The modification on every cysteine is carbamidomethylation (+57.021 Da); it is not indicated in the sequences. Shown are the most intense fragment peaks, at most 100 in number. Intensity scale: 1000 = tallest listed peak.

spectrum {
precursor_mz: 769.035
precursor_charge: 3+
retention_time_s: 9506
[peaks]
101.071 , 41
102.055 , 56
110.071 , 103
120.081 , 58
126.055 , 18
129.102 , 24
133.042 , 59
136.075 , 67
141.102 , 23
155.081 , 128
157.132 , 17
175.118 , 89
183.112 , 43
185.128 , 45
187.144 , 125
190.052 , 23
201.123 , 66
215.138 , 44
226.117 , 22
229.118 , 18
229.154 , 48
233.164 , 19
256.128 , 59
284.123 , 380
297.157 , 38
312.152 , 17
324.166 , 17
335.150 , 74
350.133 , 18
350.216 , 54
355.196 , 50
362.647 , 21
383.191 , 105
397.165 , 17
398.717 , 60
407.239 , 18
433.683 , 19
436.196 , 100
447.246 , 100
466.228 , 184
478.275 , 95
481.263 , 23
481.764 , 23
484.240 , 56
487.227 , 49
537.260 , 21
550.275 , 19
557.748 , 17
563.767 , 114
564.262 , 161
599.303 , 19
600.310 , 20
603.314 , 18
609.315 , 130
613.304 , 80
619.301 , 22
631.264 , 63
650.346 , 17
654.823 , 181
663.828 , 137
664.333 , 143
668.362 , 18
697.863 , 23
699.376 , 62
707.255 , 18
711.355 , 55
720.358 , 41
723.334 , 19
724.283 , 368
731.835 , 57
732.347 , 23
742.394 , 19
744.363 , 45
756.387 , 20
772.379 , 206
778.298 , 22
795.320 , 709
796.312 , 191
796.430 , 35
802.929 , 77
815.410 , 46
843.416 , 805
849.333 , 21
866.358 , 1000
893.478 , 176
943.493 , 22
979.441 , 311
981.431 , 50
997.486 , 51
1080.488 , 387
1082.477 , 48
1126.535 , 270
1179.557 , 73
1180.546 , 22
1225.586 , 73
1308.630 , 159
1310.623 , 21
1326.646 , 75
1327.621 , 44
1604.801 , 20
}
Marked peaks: 101.071 = Q immonium, 102.055 = E immonium, 110.071 = H immonium, 133.042 = C(cam) immonium, 136.075 = Y immonium, 155.081 = internal-PG, 157.132 = internal-IA-CO, 175.118 = y1, 183.112 = internal-VT-H2O, 185.128 = internal-IA, 187.144 = internal-TI-CO, 201.123 = internal-VT, 215.138 = internal-TI, 226.117 = internal-APG, 229.118 = internal-EV, 284.123 = internal-PGE, 335.150 = y2, 350.216 = b3, 362.647 = y5++, 383.191 = internal-PGEV, 397.165 = internal-HGAM, 407.239 = b4, 433.683 = y7++, 436.196 = y3, 478.275 = b5, 484.240 = internal-PGEVT, 563.767 = b11++, 609.315 = b6, 613.304 = b12++, 654.823 = b13-H2O++, 663.828 = b13++, 664.333 = b13++ isotope, 707.255 = y5-NH3, 724.283 = y5, 731.835 = y13++, 772.379 = b7, 778.298 = y6-NH3, 795.320 = y6, 843.416 = b8, 849.333 = y7-NH3, 866.358 = y7, 979.441 = y8, 997.486 = b10, 1080.488 = y9, 1126.535 = b11, 1179.557 = y10, 1308.630 = b13-H2O, 1326.646 = b13
ID: VLHGAMYAPGEVTIAACQTCR
Probability: 99%
Competing matches: none close
Calculated mass: 2304.0813 Da
Share of listed intensity explained: 75%
Backbone bonds with an ion: 16 of 20
Source protein: Mucin-6 (MUC6, Q6W4X9)
Taxon: Homo sapiens
Measured neutral mass: 2304.083 Da

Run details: Biological source: Homo sapiens. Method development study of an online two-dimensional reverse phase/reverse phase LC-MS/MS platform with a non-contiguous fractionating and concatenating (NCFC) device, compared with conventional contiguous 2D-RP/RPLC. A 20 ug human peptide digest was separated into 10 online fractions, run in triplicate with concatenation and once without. Fragmentation was done with HCD.